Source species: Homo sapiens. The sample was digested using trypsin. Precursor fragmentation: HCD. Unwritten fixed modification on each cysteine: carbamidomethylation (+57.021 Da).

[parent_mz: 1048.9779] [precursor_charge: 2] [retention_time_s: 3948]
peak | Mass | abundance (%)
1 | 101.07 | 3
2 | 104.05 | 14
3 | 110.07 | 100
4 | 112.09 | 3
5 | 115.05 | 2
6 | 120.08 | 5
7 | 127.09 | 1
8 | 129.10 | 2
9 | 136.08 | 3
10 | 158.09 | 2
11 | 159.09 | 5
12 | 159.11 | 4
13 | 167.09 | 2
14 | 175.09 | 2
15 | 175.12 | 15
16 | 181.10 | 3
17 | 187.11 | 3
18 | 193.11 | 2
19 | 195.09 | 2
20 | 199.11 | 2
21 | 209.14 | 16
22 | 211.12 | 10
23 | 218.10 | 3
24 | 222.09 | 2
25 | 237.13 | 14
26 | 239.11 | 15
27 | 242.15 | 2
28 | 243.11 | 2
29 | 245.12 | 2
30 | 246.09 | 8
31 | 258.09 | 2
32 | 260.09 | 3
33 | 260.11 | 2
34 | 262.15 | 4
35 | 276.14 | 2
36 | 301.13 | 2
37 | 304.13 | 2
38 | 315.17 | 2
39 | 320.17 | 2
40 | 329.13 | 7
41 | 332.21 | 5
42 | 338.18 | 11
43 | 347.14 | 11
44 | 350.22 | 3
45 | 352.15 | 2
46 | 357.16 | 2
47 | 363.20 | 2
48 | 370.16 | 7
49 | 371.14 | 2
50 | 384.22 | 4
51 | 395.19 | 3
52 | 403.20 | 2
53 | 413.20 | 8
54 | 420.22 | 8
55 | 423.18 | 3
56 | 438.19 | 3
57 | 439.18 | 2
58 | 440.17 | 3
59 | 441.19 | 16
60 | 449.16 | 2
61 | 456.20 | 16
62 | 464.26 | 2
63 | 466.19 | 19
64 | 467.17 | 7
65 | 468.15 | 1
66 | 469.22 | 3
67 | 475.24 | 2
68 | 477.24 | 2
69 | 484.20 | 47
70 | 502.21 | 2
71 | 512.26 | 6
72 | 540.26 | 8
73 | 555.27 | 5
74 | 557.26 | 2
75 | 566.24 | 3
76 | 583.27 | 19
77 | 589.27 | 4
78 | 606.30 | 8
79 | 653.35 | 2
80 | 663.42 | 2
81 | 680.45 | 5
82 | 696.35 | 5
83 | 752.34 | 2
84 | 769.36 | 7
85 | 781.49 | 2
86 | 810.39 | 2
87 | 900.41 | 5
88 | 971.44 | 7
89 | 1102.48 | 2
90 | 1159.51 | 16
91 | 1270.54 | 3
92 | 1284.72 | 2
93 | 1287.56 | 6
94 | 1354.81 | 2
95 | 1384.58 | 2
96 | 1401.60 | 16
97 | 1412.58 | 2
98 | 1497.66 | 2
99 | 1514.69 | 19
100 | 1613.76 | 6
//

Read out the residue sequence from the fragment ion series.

The precursor appears at m/z 1048.9779 with charge 2+; its neutral mass is 2095.941 Da.

Stepping through the y ions from the C-terminus, beginning from water plus a proton (19.018):
y1 175.12: +156.10 = R
y2 262.15: +87.03 = S
y3 363.20: +101.05 = T
y4 420.22: +57.02 = G
y5 606.30: +186.08 = W
y6 769.36: +163.06 = Y
y7 900.41: +131.05 = M
y8 971.44: +71.03 = A
y9 1102.48: +131.04 = M
y10 1159.51: +57.03 = G
y11 1287.56: +128.05 = Q
y12 1401.60: +114.04 = N
y13 1514.69: +113.09 = L/I
y14 1613.76: +99.07 = V
From the last y ion to the whole peptide (MH+): 483.19 = an unread stretch

b ions read from the N-terminal end; the starting point is a proton (1.007):
b? 115.05: +114.04 = maybe N, or G + G
b? 246.09: +131.04 = M
b? 347.14: +101.05 = T
b? 484.20: +137.06 = H
b? 583.27: +99.07 = V
b? 696.35: +113.08 = L/I
b? 810.39: +114.04 = N

Putting the steps together: <114.04>MTHVLNQGMAMYWGTSR. This is not a full sequence. Any L could be I.

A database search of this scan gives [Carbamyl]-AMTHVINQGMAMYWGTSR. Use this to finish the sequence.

The gap of 114.04 is [Carbamyl]-A, calculated 114.043.
Total: 2095.939 Da calculated, 2095.941 Da from the precursor.

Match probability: 0.99
Peak assignments: 175.12 (y_1), 262.15 (y_2), 363.20 (y_3), 420.22 (y_4), 606.30 (y_5), 769.36 (y_6), 900.41 (y_7), 971.44 (y_8), 1102.48 (y_9), 1159.51 (y_10), 1287.56 (y_11), 1401.60 (y_12), 1514.69 (y_13), 1613.76 (y_14), 115.05 (b_1), 246.09 (b_2), 347.14 (b_3), 484.20 (b_4), 583.27 (b_5), 696.35 (b_6), 810.39 (b_7), 158.09 (y_1-17), 245.12 (y_2-17), 403.20 (y_4-17), 589.27 (y_5-17), 752.34 (y_6-17), 1270.54 (y_11-17), 1384.58 (y_12-17), 1497.66 (y_13-17), 329.13 (b_3-18), 466.19 (b_4-18), 218.10 (a_2), 456.20 (a_4), 555.27 (a_5), 209.14 (internal HV-28), 211.12 (internal TH-28), 237.13 (internal HV), 239.11 (internal TH), 243.11 (internal NQ), 260.11 (internal GMA), 320.17 (internal THV-18), 338.18 (internal THV), 350.22 (internal HVI), 352.15 (internal MTH-18), 370.16 (internal MTH), 464.26 (internal HVIN), 469.22 (internal MTHV), 101.07 (imm Q), 104.05 (imm M), 110.07 (imm H), 112.09 (imm R-17), 136.08 (imm Y), 159.09 (imm W)